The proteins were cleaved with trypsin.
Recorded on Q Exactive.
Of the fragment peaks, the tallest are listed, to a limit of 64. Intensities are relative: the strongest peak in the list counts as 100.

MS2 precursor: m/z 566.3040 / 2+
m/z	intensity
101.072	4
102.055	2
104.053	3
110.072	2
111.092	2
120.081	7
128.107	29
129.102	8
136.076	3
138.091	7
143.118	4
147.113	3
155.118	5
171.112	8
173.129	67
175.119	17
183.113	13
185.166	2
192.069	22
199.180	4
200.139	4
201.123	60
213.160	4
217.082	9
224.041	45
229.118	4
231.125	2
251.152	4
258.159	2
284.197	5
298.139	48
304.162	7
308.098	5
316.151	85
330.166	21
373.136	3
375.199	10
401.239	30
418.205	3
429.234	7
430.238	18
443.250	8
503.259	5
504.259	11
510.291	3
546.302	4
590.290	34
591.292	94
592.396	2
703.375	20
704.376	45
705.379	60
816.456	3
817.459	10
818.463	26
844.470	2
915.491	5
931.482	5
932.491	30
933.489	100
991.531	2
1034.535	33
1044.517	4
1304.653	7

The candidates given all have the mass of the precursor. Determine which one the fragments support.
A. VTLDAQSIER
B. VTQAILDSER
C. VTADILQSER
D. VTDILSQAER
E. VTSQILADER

It is D, VTDILSQAER. Series b and y, matched ions: 6 for A, 4 for B, 4 for C, 11 for D and 4 for E.

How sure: 0.99
Peak annotations: 101.07 imm Q; 102.06 imm E; 173.13 a2; 175.12 y1; 183.11 b2-H2O; 201.12 b2; 298.14 b3-H2O; 304.16 y2; 316.15 b3; 330.17 int(TDI); 375.20 y3; 401.24 a4; 429.23 b4; 443.25 int(TDIL); 503.26 y4; 590.29 y5; 703.38 y6; 816.46 y7; 931.48 y8